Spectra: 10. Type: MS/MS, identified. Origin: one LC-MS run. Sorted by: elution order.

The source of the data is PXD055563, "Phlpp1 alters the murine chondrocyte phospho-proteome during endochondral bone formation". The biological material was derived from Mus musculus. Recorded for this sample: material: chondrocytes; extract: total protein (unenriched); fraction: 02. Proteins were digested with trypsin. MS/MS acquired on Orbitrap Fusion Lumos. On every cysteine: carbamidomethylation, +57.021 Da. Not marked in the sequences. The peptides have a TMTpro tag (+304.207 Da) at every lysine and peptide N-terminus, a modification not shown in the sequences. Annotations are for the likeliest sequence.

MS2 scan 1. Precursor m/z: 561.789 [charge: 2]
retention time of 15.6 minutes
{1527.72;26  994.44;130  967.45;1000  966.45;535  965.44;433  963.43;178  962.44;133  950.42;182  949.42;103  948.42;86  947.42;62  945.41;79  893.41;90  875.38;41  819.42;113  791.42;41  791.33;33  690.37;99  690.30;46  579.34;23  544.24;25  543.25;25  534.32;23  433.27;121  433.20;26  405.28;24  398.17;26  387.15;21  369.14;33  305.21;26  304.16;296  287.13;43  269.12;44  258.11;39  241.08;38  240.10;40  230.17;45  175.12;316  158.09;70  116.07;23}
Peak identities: y1-NH3 at 158.09, y1 at 175.12, int(EGA-H2O) at 240.10, int(EGA) at 258.11, y2-NH3 at 287.13, y2 at 304.16, cleaved tag at 305.21, int(EEGA) at 387.15, a1 at 405.28, b1 at 433.27, a2 at 534.32, y5-H2O at 543.25, y5-NH3 at 544.24, y6 at 690.30, a5 at 791.42, b5 at 819.42
Putative peptide: QEEGAER
Match confidence: 85%
Modifications: only the fixed ones
Share of listed intensity explained: 27%
Bond coverage: 3 of 6

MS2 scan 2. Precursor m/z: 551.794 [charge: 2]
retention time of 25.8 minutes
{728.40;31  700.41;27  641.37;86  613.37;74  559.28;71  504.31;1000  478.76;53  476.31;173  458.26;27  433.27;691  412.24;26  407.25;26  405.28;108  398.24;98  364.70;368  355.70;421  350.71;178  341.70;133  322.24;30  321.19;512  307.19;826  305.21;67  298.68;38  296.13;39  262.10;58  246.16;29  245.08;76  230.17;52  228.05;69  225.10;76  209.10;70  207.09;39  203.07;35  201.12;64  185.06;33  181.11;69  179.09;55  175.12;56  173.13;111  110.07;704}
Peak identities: immonium H at 110.07, int(SL-CO) at 173.13, int(AH-CO) at 181.11, int(SL) at 201.12, int(HS-H2O) at 207.09, int(AH) at 209.10, int(HS) at 225.10, y2-NH3 at 245.08, y2 at 262.10, int(AHS) at 296.13, cleaved tag at 305.21, b4-H2O++ at 355.70, b4++ at 364.70, a1 at 405.28, b5-H2O++ at 412.24, b1 at 433.27, a2 at 476.31, b2 at 504.31, a3 at 613.37, b3 at 641.37, a4 at 700.41, b4 at 728.40
Putative peptide: QAHSLNE
Match confidence: 85%
Modifications: only the fixed ones
Share of listed intensity explained: 65%
Bond coverage: 5 of 6

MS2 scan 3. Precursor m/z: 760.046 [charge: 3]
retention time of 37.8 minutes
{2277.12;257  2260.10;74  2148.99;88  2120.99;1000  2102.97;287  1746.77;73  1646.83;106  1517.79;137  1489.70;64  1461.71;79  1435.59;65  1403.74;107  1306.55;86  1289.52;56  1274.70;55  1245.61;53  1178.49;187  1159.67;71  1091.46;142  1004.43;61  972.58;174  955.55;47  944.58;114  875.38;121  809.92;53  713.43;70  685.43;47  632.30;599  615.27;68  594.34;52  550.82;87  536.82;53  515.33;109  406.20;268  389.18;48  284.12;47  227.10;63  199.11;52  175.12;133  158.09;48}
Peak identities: y1-NH3 at 158.09, y1 at 175.12, int(PT) at 199.11, int(EP) at 227.10, int(PEG) at 284.12, y4-NH3 at 389.18, y4 at 406.20, b2-NH3 at 515.33, b7++ at 550.82, b8++ at 594.34, y6-NH3 at 615.27, y6 at 632.30, b4-NH3 at 713.43, y8 at 875.38, a6 at 944.58, b6-NH3 at 955.55, b6 at 972.58, y9 at 1004.43, y10 at 1091.46, y11 at 1178.49, b9 at 1274.70, y12-NH3 at 1289.52, y12 at 1306.55, b10 at 1403.74, y13 at 1435.59, b11 at 1517.79, b12 at 1646.83, y16 at 1746.77
Putative peptide: RAPTLEQSSENEPEGSSR
Match confidence: 99%
Modifications: only the fixed ones
Share of listed intensity explained: 60%
Bond coverage: 11 of 17

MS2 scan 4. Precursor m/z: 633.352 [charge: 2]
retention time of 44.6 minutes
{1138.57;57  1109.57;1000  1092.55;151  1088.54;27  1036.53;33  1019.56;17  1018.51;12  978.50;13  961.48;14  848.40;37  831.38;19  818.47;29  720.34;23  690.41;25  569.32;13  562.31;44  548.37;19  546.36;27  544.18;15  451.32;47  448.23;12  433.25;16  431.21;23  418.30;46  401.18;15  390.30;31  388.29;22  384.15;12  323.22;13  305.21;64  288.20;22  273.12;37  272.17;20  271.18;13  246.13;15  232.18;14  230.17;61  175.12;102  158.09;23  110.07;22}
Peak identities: y1-NH3 at 158.09, y1 at 175.12, y2-NH3 at 271.18, int(QSG) at 273.12, y2 at 288.20, cleaved tag at 305.21, a1 at 390.30, int(QSGQ) at 401.18, b1 at 418.30, y3-NH3 at 431.21, y3 at 448.23, b2 at 546.36, b4 at 690.41, y6 at 720.34, b5 at 818.47, y7-NH3 at 831.38, y7 at 848.40, b6 at 978.50
Putative peptide: IQSGQCLR
Match confidence: 99%
Modifications: only the fixed ones
Share of listed intensity explained: 25%
Bond coverage: 6 of 7

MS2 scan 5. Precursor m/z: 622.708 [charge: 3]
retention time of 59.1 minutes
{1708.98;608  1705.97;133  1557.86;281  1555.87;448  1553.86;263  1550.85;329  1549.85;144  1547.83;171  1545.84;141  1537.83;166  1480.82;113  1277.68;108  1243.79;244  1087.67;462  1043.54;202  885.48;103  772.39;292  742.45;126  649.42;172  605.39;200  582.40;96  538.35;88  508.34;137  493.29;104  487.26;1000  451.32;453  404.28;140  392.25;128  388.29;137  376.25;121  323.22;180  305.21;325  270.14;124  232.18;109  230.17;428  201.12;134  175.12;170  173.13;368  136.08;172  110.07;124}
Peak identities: immonium Y at 136.08, cleaved tag at 305.21, b1 at 376.25, y1 at 451.32, y3 at 649.42, b4-NH3 at 742.45
Putative peptide: ALNRPPTYPTK
Match confidence: 90%
Modifications: only the fixed ones
Share of listed intensity explained: 15%
Bond coverage: 3 of 10

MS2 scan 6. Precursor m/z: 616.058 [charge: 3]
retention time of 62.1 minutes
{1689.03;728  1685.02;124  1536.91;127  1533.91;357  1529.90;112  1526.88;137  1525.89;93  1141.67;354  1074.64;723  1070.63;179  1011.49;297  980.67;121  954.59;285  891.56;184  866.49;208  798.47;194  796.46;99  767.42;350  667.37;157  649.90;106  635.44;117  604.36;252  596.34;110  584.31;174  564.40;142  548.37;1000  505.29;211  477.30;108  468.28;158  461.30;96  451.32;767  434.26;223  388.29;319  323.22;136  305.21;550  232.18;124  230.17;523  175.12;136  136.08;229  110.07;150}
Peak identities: immonium Y at 136.08, cleaved tag at 305.21, b1 at 434.26, y1 at 451.32, a2 at 477.30, b2 at 505.29, y2 at 548.37, b3 at 604.36, b6++ at 649.90, b4 at 767.42, b5 at 866.49, y3 at 980.67
Putative peptide: EAVYVKPK
Match confidence: 99%
Modifications: only the fixed ones
Share of listed intensity explained: 39%
Bond coverage: 7 of 7

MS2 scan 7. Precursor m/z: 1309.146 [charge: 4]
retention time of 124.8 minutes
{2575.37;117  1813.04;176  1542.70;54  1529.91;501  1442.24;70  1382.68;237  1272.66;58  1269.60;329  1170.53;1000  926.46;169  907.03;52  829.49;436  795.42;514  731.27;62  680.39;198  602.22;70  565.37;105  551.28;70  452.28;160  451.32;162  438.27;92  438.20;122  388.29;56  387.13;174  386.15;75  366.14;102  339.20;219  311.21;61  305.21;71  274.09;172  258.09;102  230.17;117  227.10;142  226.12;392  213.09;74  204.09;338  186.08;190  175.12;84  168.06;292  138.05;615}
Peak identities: y1 at 175.12, int(PD) at 213.09, int(PQ) at 226.12, int(PE) at 227.10, int(CP) at 258.09, cleaved tag at 305.21, int(PQI) at 339.20, int(PCQ) at 386.15, int(CPE) at 387.13, int(PDPQ) at 438.20, int(PQIV) at 438.27, b1 at 452.28, int(PDPQI) at 551.28, b2 at 565.37, int(PCQTD) at 602.22, b3 at 680.39, int(PCQTDE) at 731.27, b4 at 795.42, y7 at 829.49, y13++ at 907.03, b5 at 926.46, b7 at 1170.53, b8 at 1269.60, b9 at 1382.68, y11 at 1529.91, b10 at 1542.70, y13 at 1813.04
Putative peptide: FIDDMEDVLCPDPQIVCPELPCQTDEPWPGNKPPVTFLR
Match confidence: 90%
Modifications: only the fixed ones
Share of listed intensity explained: 71%
Bond coverage: 13 of 38

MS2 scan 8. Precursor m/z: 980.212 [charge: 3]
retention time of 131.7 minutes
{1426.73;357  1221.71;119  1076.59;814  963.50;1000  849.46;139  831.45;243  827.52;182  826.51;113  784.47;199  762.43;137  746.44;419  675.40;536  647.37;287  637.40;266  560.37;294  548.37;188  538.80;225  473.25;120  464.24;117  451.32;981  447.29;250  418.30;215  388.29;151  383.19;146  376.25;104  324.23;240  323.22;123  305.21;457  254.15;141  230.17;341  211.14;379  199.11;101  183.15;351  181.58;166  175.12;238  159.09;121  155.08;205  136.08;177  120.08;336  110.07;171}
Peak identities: immonium F at 120.08, int(PG) at 155.08, immonium W at 159.09, int(LP-CO) at 183.15, int(LP) at 211.14, int(PGV) at 254.15, cleaved tag at 305.21, int(LPL) at 324.23, b1 at 376.25, int(PGVE) at 383.19, b2 at 447.29, y1 at 451.32, b3 at 560.37, y2 at 637.40, b4 at 675.40, b5 at 762.43, y3 at 784.47, b6-H2O at 831.45, b6 at 849.46, b7 at 963.50, b8 at 1076.59, y9 at 1426.73
Putative peptide: AALDSSNLPLLLPGVEMEFWK
Match confidence: 99%
Modifications: only the fixed ones
Share of listed intensity explained: 69%
Bond coverage: 12 of 20

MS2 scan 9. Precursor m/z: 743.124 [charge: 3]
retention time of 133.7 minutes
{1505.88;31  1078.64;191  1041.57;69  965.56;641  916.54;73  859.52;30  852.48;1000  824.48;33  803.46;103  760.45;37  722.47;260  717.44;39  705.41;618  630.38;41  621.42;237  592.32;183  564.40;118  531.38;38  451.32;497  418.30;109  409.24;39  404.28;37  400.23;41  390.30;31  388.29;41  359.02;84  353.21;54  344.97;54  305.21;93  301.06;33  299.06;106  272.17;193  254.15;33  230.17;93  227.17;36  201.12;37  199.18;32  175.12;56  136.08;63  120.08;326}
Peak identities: immonium F at 120.08, int(LL-CO) at 199.18, int(LS) at 201.12, int(LL) at 227.17, cleaved tag at 305.21, y1 at 451.32, y2 at 564.40, b3 at 592.32, y3 at 621.42, b4 at 705.41, y4 at 722.47, a5 at 824.48, b5 at 852.48, b6 at 965.56, b7 at 1078.64, b11 at 1505.88
Putative peptide: SEALFLLLSNLTGLK
Match confidence: 99%
Modifications: only the fixed ones
Share of listed intensity explained: 74%
Bond coverage: 9 of 14

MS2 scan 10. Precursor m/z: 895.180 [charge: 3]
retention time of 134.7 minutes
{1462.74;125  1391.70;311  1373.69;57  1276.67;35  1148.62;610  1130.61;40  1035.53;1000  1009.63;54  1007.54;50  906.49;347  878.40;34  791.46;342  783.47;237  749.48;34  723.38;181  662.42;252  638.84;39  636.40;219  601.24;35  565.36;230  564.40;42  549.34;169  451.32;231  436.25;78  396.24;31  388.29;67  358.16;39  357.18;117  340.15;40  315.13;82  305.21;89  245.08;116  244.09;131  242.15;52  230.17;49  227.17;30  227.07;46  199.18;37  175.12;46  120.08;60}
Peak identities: immonium F at 120.08, int(LL-CO) at 199.18, int(ED-H2O) at 227.07, int(LL) at 227.17, int(LQ) at 242.15, int(QD) at 244.09, int(ED) at 245.08, cleaved tag at 305.21, int(QDA) at 315.13, int(LED-H2O) at 340.15, int(LQD) at 357.18, int(LED) at 358.16, b1 at 436.25, y1 at 451.32, b2 at 549.34, y2 at 565.36, y3 at 636.40, b3 at 662.42, y4 at 783.47, b4 at 791.46, b5 at 906.49, a6 at 1007.54, y6 at 1009.63, b6 at 1035.53, b7-H2O at 1130.61, b7 at 1148.62, b8 at 1276.67, b9-H2O at 1373.69, b9 at 1391.70, b10 at 1462.74
Putative peptide: MLLEDELQDAVLLLFANK
Match confidence: 99%
Modifications: only the fixed ones
Share of listed intensity explained: 90%
Bond coverage: 15 of 17